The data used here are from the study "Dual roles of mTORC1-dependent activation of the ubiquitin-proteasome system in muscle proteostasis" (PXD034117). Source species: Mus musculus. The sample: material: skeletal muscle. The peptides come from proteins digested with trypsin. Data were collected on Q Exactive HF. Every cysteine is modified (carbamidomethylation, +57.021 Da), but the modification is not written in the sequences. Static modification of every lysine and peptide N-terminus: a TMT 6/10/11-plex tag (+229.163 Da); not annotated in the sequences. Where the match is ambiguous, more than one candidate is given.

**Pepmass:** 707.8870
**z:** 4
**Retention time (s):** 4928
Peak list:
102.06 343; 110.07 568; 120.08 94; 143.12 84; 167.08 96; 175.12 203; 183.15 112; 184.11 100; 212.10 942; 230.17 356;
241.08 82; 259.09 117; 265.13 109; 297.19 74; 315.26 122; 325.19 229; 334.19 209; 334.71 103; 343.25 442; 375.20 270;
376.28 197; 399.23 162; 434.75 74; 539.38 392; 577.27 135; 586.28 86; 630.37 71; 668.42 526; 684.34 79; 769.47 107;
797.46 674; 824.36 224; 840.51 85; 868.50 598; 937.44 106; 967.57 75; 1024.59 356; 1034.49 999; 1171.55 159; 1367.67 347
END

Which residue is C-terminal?
It is arginine (R).

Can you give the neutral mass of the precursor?
That works out to 2827.519 Da: (m/z − 1.00728) × 4.

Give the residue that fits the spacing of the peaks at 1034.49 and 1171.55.
A residue mass of 137.06, that of histidine (H), matches the observed gap of 137.06.

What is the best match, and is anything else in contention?
LPVEEAVGIPNIPVHPIGYNDAER
Estimated probability: 99%
Other candidates: none

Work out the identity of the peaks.
  102.06 Imm-E
  110.07 Imm-H
  175.12 y1+
  184.11 int PN-CO
  212.10 int PN
  230.17 tag ion
  241.08 int EE-H2O
  259.09 int EE
  315.26 a1+
  325.19 int IPN
  334.19 int PVH
  343.25 b1+
  375.20 y3+
  539.38 b3+
  577.27 y10-H2O++
  586.28 y10++
  668.42 b4+
  684.34 y12++
  769.47 a5+
  797.46 b5+
  824.36 y7+
  840.51 a6+
  868.50 b6+
  937.44 y8+
  967.57 b7+
  1024.59 b8+
  1034.49 y9+
  1171.55 y10+
  1367.67 y12+

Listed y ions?
y1, y3, y7, y8, y9, y10 and y12.

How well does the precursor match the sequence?
The m/z should be 707.8841 in theory, so the error is +4.2 ppm.

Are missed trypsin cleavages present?
Zero.

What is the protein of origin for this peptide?
N-acetylated-alpha-linked acidic dipeptidase 2 (Naalad2, Q9CZR2), residues 271 to 294.